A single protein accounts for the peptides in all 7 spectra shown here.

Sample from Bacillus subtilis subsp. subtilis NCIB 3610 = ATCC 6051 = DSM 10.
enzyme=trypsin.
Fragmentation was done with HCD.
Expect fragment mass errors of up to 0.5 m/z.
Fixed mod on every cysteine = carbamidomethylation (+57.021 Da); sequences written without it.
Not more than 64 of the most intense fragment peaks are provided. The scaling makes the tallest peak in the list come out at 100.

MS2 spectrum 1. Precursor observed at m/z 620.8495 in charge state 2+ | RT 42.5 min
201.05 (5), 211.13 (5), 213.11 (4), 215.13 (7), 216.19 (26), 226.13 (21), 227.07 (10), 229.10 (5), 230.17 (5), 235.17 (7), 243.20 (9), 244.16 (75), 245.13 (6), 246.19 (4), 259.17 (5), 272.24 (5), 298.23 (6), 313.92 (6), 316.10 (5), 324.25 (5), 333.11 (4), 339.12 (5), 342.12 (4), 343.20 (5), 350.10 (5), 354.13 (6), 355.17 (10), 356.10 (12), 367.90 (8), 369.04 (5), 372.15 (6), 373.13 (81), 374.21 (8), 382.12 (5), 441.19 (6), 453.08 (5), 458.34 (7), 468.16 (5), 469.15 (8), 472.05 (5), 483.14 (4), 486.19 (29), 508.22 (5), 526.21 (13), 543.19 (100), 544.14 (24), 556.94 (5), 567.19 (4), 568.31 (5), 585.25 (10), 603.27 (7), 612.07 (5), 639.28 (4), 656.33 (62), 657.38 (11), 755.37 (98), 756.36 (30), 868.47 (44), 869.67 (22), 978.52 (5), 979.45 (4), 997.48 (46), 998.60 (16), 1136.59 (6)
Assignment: NEEIVIPLSAR [secure, 99%]
Peak identities: [(226.13, "b2-H2O"), (229.10, "y2-NH3"), (244.16, "b2"), (272.24, "y5++"), (316.10, "y3-NH3"), (333.11, "y3"), (355.17, "b3-H2O"), (356.10, "b3-NH3"), (373.13, "b3"), (374.21, "b3 isotope"), (468.16, "b4-H2O"), (469.15, "b4-NH3"), (486.19, "b4"), (526.21, "y5-NH3"), (543.19, "y5"), (544.14, "y5 isotope"), (567.19, "b5-H2O"), (585.25, "b5"), (639.28, "y6-NH3"), (656.33, "y6"), (657.38, "y6 isotope"), (755.37, "y7"), (756.36, "y7 isotope"), (868.47, "y8"), (869.67, "y8 isotope"), (978.52, "b9-NH3"), (997.48, "y9"), (998.60, "y9 isotope")]

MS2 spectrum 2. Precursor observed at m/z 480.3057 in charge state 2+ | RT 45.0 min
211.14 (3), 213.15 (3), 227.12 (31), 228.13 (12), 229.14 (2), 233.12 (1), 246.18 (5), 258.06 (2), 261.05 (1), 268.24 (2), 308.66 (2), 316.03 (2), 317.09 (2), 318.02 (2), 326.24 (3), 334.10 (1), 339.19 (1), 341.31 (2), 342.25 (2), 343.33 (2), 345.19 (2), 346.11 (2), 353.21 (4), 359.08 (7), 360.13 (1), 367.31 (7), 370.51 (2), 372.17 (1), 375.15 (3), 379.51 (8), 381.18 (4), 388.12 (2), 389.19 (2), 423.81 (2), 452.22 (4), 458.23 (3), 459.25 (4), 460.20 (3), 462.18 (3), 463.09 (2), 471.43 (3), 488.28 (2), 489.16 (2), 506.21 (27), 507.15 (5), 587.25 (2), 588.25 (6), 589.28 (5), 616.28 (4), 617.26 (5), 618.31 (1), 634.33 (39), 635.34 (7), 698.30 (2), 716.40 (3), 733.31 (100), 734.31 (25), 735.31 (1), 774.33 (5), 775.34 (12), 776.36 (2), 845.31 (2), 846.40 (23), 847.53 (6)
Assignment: IIVQFLAR [secure, 99%]
Peak identities: [(227.12, "b2"), (246.18, "y2"), (326.24, "b3"), (359.08, "y3"), (360.13, "y3 isotope"), (489.16, "y4-NH3"), (506.21, "y4"), (507.15, "y4 isotope"), (616.28, "y5-H2O"), (617.26, "y5-NH3"), (618.31, "y5-NH3 isotope"), (634.33, "y5"), (635.34, "y5 isotope"), (716.40, "y6-NH3"), (733.31, "y6"), (734.31, "y6 isotope"), (846.40, "y7"), (847.53, "y7 isotope")]

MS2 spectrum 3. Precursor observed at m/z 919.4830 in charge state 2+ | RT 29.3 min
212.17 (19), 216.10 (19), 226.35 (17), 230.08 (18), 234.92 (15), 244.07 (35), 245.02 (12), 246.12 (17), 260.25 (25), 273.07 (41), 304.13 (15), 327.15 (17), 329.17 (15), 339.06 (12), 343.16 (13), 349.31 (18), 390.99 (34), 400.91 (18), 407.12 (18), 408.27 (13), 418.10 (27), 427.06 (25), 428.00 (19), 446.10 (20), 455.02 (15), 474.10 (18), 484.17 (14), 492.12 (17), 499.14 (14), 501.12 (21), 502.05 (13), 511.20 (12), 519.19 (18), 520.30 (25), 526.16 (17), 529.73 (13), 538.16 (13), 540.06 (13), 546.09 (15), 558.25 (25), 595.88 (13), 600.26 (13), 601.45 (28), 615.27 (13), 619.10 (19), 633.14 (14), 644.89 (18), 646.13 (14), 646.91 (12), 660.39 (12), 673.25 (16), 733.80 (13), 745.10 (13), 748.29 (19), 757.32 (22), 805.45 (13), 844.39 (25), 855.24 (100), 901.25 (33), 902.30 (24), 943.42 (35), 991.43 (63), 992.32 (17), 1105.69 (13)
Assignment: TNGYTVPNPHAQAQVIK [secure, 99%]
Peak identities: [(216.10, "b2"), (260.25, "y2"), (273.07, "b3"), (418.10, "b4-H2O"), (519.19, "b5-H2O"), (558.25, "y5"), (619.10, "b6-NH3"), (757.32, "y7"), (991.43, "y9"), (992.32, "y9 isotope"), (1105.69, "y10")]

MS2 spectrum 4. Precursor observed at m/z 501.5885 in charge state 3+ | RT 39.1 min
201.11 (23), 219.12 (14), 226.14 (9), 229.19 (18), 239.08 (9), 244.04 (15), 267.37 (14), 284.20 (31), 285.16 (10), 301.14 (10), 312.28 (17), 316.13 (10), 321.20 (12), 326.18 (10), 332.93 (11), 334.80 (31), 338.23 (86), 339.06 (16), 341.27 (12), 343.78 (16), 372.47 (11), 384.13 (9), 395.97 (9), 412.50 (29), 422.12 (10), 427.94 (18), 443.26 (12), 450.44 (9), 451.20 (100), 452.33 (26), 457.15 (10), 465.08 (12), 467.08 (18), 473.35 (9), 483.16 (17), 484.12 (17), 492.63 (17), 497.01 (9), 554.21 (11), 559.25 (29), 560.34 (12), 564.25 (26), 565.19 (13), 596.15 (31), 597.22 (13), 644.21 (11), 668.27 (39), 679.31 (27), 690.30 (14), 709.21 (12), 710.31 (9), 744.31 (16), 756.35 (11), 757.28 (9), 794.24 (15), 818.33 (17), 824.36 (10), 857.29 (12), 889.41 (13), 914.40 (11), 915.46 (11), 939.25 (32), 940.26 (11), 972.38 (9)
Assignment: VTHEELDDLLYR [secure, 99%]
Peak identities: [(201.11, "b2"), (338.23, "y2 or b3"), (451.20, "y3"), (452.33, "y3 isotope"), (467.08, "b4"), (564.25, "y4"), (596.15, "b5"), (597.22, "b5 isotope"), (679.31, "y5"), (709.21, "b6"), (794.24, "y6"), (824.36, "b7"), (939.25, "b8"), (940.26, "b8 isotope")]

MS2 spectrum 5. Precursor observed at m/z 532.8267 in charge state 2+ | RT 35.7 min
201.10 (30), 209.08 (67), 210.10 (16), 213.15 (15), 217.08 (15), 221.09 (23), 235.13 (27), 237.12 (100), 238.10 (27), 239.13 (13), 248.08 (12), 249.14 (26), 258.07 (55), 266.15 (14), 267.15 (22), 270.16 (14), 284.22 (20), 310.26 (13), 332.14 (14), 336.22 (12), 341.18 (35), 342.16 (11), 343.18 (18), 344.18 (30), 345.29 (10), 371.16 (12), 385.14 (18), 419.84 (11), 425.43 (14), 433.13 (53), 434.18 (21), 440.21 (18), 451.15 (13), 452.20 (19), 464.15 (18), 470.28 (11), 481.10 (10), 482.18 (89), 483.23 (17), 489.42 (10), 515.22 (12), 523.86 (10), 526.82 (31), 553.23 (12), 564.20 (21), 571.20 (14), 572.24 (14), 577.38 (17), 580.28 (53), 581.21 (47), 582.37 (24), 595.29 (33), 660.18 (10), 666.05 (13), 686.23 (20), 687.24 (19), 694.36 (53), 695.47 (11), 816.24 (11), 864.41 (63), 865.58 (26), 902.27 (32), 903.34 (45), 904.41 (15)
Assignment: SLGLVLPHTK [secure, 99%]
Peak identities: [(201.10, "b2"), (248.08, "y2"), (258.07, "b3"), (343.18, "a4"), (371.16, "b4"), (385.14, "y3"), (452.20, "b5-H2O"), (464.15, "y4-H2O"), (470.28, "b5"), (482.18, "y4"), (483.23, "y4 isotope"), (489.42, "y9++"), (523.86, "prec-H2O++"), (595.29, "y5"), (694.36, "y6"), (695.47, "y6 isotope"), (864.41, "y8"), (865.58, "y8 isotope")]

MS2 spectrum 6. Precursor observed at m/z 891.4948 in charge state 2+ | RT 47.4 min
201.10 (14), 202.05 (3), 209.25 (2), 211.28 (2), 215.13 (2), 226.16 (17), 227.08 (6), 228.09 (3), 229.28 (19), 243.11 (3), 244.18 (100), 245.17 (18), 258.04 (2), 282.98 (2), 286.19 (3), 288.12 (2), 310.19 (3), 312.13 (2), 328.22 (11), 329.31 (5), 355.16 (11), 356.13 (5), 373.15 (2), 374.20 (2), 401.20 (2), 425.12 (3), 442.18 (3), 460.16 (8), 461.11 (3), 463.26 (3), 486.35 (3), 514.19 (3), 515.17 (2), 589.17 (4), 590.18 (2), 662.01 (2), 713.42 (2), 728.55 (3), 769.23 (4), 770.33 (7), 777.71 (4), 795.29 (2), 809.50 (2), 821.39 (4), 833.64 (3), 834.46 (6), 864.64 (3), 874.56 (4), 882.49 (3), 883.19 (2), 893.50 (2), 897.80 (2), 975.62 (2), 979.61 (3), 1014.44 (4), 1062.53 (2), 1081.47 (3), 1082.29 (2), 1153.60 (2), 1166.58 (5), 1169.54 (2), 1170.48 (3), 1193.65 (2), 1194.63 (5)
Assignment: DIVWVRPITIESEPK [secure, 99%]
Peak identities: [(201.10, "a2"), (226.16, "y2-H2O"), (229.28, "b2"), (244.18, "y2"), (310.19, "b3-H2O"), (328.22, "b3"), (355.16, "y3-H2O"), (373.15, "y3"), (442.18, "y4-H2O"), (460.16, "y4"), (461.11, "y4 isotope"), (486.35, "a4"), (514.19, "b4"), (589.17, "y5"), (979.61, "b8"), (1062.53, "b9-H2O"), (1169.54, "y10"), (1193.65, "b10")]

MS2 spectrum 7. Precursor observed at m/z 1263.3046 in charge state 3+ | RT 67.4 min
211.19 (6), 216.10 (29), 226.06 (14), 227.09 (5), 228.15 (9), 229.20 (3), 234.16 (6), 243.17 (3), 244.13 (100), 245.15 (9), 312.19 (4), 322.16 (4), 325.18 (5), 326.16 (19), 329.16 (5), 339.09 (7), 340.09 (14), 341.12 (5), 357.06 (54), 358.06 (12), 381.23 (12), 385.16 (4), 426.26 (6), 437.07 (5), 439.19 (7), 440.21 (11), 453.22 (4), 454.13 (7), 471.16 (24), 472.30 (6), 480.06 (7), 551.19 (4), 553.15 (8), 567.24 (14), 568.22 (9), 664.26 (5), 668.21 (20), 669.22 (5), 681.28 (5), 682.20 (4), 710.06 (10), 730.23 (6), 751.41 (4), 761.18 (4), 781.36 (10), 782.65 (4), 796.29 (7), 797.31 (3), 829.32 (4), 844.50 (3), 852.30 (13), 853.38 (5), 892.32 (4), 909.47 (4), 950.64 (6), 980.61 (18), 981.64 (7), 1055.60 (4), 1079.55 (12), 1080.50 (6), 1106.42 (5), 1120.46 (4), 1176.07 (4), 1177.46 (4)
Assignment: NEINPLDIQYVMAHSTGSNLGDPLEVQALTSVFSK [secure, 99%]
Peak identities: [(216.10, "y2-H2O or a2"), (226.06, "b2-H2O"), (234.16, "y2"), (244.13, "b2"), (329.16, "a3"), (339.09, "b3-H2O"), (340.09, "b3-NH3"), (357.06, "b3"), (358.06, "b3 isotope"), (381.23, "y3"), (453.22, "b4-H2O"), (454.13, "b4-NH3"), (471.16, "b4"), (472.30, "b4 isotope"), (551.19, "b5-NH3"), (567.24, "y5"), (664.26, "b6-NH3"), (668.21, "y6"), (669.22, "y6 isotope"), (681.28, "b6"), (710.06, "y13++"), (781.36, "y7"), (796.29, "b7"), (797.31, "b7 isotope"), (852.30, "y8 or y16++"), (980.61, "y9"), (1079.55, "y10"), (1080.50, "y10 isotope")]

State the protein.
Polyketide synthase PksM (pksM, P40872).